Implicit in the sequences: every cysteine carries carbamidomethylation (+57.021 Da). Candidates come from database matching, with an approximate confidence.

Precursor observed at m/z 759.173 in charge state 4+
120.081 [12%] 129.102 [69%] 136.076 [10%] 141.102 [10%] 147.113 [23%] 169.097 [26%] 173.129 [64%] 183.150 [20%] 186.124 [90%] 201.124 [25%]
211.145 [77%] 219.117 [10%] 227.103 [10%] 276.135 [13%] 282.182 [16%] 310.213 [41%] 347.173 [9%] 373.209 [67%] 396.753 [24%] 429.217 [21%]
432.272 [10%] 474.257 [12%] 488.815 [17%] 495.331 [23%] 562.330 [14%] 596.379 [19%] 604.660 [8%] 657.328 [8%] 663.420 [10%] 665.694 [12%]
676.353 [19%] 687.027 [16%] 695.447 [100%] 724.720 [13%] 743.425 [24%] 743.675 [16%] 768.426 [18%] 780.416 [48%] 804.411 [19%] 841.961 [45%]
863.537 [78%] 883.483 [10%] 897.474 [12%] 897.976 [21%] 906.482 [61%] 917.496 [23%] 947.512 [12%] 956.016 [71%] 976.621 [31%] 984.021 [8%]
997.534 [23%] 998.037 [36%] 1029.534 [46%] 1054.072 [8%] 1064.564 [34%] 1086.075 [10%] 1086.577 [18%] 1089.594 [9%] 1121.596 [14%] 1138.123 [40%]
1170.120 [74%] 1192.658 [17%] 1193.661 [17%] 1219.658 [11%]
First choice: SIGKPLVPAIM(ox)VEFTNKKFLQTTTPEK, probability 0.99
Molecular formula: C139H229N33O40S; Explained intensity: 91%; Bond coverage: 19 of 26; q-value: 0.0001; Stretches of unproven order: S1-I2, G3-K4, P5-L6, T15-K17, P25-E26
Identified fragments: 120.081: imm. F; 129.102: y1-H2O; 141.102: int. PA-CO; 147.113: y1; 169.097: int. PA; 173.129: a2; 183.150: int. PL-CO; 186.124: int. GK; 201.124: b2; 211.145: int. PL; 227.103: int. PE; 282.182: int. PAI; 310.213: int. PLV; 373.209: y3; 396.753: b8++; 429.217: int. PAIM(ox); 432.272: b9++; 474.257: y4; 488.815: b10++; 562.330: b11++; 596.379: b6; 604.660: y15+++; 657.328: int. PAIM(ox)VE; 676.353: y6; 695.447: b7; 768.426: y13++; 780.416: y20+++; 804.411: y7; 841.961: y14++; 863.537: b9; 883.483: y23+++; 897.474: y15-H2O++; 897.976: y15-NH3++; 906.482: y15++; 917.496: y8; 947.512: y16-NH3++; 956.016: y16++; 976.621: b10; 997.534: y17-CH4SO++; 998.037: y17-CH4SO++ 13C; 1029.534: y17++; 1054.072: y18-CH4SO++; 1064.564: y9; 1086.075: y18++; 1086.577: y18++ 13C; 1089.594: y19-CH4SO++; 1121.596: y19++; 1138.123: y20-CH4SO++; 1170.120: y20++; 1192.658: y10; 1193.661: y10 13C; 1219.658: y21++

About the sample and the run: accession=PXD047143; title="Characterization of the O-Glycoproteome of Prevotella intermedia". Species: Prevotella intermedia ATCC 25611 = DSM 20706. Conditions of this sample: strain: ATCC 25611. Digest: trypsin. The mass spectrometer used for acquisition was Orbitrap Fusion Lumos.